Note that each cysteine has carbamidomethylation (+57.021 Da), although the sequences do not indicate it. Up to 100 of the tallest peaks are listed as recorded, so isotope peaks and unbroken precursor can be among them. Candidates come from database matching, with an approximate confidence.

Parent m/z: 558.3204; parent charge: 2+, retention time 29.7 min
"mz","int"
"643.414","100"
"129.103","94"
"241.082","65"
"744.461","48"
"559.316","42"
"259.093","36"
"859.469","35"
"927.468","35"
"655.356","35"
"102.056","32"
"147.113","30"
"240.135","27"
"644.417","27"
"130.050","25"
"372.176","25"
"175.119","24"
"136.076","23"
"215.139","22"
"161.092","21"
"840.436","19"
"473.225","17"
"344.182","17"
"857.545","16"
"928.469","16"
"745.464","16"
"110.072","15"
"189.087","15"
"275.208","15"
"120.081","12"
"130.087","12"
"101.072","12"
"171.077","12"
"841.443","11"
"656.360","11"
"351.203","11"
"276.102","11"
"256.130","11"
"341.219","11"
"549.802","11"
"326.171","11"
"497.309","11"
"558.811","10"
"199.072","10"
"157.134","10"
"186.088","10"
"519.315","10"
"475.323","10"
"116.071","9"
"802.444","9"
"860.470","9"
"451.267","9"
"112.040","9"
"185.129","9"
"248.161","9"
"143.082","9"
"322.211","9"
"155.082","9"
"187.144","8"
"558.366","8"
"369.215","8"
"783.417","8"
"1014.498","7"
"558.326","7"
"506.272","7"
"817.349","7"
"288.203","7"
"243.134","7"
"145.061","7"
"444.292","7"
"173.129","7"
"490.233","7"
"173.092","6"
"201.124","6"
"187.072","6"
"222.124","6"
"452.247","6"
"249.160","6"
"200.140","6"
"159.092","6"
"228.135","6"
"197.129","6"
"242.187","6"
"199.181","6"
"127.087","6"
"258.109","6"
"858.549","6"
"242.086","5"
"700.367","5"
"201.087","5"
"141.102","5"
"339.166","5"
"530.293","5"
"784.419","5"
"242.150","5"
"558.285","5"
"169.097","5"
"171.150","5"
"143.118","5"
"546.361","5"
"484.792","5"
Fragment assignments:
147.113  y1
275.208  y2
475.323  y4
546.361  y5
643.414  y6
322.211  y6++
744.461  y7
857.545  y8
130.050  b1
259.093  b2
372.176  b3
473.225  b4
129.103  y1-H2O
130.087  y1-NH3
484.792  y9-H2O++
241.082  b2-H2O
102.056  a1
344.182  a3
549.802  p-NH3++
256.130  internal PAS
369.215  internal PASI
497.309  internal PASIK
242.086  b2-H2O 13C
644.417  y6 13C
745.464  y7 13C
858.549  y8 13C
Ranked matches:
1. (ac)-SELTPASIKK	0.99
PTMs: acetylation on the N-terminus
Precursor error: +2.6 ppm
Backbone bonds with an ion: 8 of 9
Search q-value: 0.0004
From protein: Heterogeneous nuclear ribonucleoprotein U-like protein 1 (LOC116303734, A0A6P8IS67)
Measured neutral mass: 1114.626 Da

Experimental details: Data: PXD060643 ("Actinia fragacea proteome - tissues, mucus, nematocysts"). The sample is from Actinia fragacea. The sample: extract: SDT buffer protein extract, trypsin digest. enzyme=trypsin. The instrument was Q Exactive HF, and the fragmentation method was HCD.